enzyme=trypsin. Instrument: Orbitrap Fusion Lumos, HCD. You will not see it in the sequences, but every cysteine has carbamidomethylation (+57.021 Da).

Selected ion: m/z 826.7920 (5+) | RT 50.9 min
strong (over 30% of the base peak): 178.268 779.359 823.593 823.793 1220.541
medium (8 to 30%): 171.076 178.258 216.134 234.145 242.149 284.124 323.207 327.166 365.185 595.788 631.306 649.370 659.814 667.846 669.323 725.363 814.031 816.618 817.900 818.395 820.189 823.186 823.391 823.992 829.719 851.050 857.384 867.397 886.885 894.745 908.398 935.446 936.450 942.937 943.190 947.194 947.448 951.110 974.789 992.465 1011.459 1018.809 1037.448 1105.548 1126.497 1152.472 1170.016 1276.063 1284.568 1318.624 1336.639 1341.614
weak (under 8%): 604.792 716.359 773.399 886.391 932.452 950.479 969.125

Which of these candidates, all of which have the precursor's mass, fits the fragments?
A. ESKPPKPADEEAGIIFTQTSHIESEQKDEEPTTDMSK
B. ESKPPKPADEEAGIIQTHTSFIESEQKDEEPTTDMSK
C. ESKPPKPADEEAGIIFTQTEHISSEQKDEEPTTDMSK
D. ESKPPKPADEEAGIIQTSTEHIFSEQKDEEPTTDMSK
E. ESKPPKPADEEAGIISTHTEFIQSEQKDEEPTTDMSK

Answer D: ESKPPKPADEEAGIIQTSTEHIFSEQKDEEPTTDMSK.

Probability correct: 0.99
Peaks accounted for:
- y2-H2O, 216.13
- y2, 234.15
- internal-IQ, 242.15
- internal-PAD, 284.12
- internal-KPP, 323.21
- b3-H2O, 327.17
- y3, 365.19
- b11-H2O++, 595.79
- b11++, 604.79
- b12-H2O++, 631.31
- b6-H2O, 649.37
- b13-H2O++, 659.81
- b14-H2O++, 716.36
- b14++, 725.36
- b15-NH3++, 773.40
- y7, 779.36
- y21+++, 814.03
- prec-H2O^5, 823.19
- prec-NH3^5, 823.39
- prec-NH3^5 13C, 823.59
- prec-NH3^5 13C2, 823.79
- prec-NH3^5 13C3, 823.99
- y15++, 886.39
- y15++ 13C, 886.89
- y8, 908.40
- y16++, 942.94
- b9, 950.48
- y25+++, 951.11
- y26+++, 974.79
- y17++, 1011.46
- y9, 1037.45
- y19++, 1126.50
- y10, 1152.47
- y20++, 1170.02
- y21++, 1220.54
- y22-NH3++, 1276.06
- y22++, 1284.57
- b13-H2O, 1318.62
- b13, 1336.64